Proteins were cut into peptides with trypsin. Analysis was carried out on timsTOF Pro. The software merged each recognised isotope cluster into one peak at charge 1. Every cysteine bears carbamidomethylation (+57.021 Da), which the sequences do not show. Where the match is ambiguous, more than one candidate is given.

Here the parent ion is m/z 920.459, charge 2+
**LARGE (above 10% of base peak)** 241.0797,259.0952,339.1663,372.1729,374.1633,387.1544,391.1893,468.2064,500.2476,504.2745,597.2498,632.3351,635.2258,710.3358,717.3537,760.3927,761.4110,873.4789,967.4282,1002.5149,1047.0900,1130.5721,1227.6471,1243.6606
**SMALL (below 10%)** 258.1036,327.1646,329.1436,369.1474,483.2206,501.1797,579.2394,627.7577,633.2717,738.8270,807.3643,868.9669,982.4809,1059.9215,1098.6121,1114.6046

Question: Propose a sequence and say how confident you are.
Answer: [Gln->pyro-Glu]-QVQEEIQELQQISER, 99%

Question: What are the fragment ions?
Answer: [(391.1893, "y3"), (504.2745, "y4"), (632.3351, "y5"), (760.3927, "y6"), (873.4789, "y7"), (1002.5149, "y8"), (1130.5721, "y9"), (1243.6606, "y10"), (339.1663, "b3"), (468.2064, "b4"), (597.2498, "b5"), (710.3358, "b6"), (967.4282, "b8"), (374.1633, "y3-17"), (579.2394, "b5-18"), (372.1729, "internal EEI")]